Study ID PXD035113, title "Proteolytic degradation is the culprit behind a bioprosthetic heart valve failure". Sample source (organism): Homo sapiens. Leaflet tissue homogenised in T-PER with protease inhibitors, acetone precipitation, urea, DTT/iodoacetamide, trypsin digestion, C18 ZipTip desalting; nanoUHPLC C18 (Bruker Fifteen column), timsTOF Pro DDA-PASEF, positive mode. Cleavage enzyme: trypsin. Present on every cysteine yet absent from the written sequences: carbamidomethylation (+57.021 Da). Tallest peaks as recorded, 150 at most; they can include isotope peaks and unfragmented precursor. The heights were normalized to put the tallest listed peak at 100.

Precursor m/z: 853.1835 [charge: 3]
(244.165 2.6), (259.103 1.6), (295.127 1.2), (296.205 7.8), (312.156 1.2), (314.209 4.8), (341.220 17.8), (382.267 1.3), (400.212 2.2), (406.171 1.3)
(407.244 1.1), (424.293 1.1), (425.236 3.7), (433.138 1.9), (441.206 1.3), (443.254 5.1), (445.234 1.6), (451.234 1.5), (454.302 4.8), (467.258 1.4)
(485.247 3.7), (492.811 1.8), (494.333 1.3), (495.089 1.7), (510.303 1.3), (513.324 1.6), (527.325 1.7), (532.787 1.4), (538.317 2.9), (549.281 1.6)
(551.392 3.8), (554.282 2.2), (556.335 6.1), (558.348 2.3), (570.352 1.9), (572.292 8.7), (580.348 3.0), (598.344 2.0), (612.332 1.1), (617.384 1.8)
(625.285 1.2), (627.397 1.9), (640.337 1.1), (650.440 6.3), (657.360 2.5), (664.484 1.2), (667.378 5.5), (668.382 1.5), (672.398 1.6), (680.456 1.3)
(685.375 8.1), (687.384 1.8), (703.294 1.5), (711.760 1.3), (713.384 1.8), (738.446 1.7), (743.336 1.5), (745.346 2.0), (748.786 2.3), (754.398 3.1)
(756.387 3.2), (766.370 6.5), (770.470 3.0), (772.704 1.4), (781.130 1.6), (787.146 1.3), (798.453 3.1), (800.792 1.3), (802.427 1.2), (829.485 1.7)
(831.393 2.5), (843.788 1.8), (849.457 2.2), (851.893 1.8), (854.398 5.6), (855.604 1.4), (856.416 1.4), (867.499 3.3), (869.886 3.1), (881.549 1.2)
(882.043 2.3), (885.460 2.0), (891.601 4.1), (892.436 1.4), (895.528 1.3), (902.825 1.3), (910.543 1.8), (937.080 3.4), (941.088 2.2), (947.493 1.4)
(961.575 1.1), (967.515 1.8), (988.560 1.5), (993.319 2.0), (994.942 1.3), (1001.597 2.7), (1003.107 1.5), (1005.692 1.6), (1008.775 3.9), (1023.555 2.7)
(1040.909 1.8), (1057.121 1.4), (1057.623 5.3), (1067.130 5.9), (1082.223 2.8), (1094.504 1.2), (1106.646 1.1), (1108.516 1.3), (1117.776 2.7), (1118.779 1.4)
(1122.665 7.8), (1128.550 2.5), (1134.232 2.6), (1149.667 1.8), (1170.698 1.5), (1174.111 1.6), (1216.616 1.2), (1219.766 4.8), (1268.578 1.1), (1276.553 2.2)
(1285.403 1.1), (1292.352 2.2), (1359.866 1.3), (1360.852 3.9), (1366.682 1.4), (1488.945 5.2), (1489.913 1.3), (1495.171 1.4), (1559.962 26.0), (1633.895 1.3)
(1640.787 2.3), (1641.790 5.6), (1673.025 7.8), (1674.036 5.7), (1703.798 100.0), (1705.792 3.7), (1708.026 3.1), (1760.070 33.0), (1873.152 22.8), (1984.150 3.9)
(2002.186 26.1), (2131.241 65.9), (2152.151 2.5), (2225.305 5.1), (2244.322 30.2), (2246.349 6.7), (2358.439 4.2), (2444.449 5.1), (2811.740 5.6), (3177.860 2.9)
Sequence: LSLLEELSLAENQLLKLPVLPPK - fairly confident, 90%
Chemical formula: C119H205N27O34
Theoretical neutral mass: 2556.5142 Da
Mass error: +5.6 ppm
Bond coverage: 14 of 22
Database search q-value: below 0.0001
Stretches of unproven order: S2-L3, A10-E11, N12-Q13, K16-V19, P22-K23
Assigned peaks:
y2+	244.165
b3+	314.209
y3+	341.220
y4+	454.302
y9-NH3++	494.333
b5-H2O+	538.317
b5+	556.335
b6-H2O+	667.378
b6-H2O+ iso1	668.382
b6+	685.375
a7+	770.470
b7+	798.453
y8+	891.601
y17++	937.080
y18++	1001.597
y19-H2O++	1057.121
y19-NH3++	1057.623
y10+	1117.776
y10+ iso1	1118.779
y20++	1122.665
y21-NH3++	1170.698
y12+	1359.866
y14+	1559.962
y15+	1673.025
y15+ iso1	1674.036
y16+	1760.070
y17+	1873.152
y18+	2002.186
y19+	2131.241
y20+	2244.322
y22+	2444.449